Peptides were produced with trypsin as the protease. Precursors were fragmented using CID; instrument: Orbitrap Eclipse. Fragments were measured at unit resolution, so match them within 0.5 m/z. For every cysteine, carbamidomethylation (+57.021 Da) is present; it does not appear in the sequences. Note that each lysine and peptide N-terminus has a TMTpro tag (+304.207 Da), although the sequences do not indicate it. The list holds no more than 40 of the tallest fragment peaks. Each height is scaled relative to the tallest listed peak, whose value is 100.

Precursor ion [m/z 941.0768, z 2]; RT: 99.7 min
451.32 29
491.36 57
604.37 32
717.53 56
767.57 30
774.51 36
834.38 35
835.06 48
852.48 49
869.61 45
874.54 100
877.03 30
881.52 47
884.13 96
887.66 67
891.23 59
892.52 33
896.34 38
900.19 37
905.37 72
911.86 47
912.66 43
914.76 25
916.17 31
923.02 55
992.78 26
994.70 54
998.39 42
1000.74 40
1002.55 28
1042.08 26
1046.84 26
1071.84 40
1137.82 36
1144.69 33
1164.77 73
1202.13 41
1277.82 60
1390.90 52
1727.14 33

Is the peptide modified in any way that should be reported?
Modifications to report: none.

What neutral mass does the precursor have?
The calculation (m/z − 1.00728) × 2 returns 1880.139 Da.

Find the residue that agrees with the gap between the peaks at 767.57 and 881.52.
A gap of 113.95 fits asparagine (N), residue mass 114.04.

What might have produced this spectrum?
#1 WLLGLLNSQTK | 0.99

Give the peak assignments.
451.32  y1
491.36  b1
604.37  b2
717.53  b3
767.57  y4
774.51  b4
869.61  b5-H2O
881.52  y5
887.66  b5
994.70  y6
1000.74  b6
1164.77  y8
1277.82  y9
1390.90  y10

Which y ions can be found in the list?
y1, y4, y5, y6, y8, y9 and y10.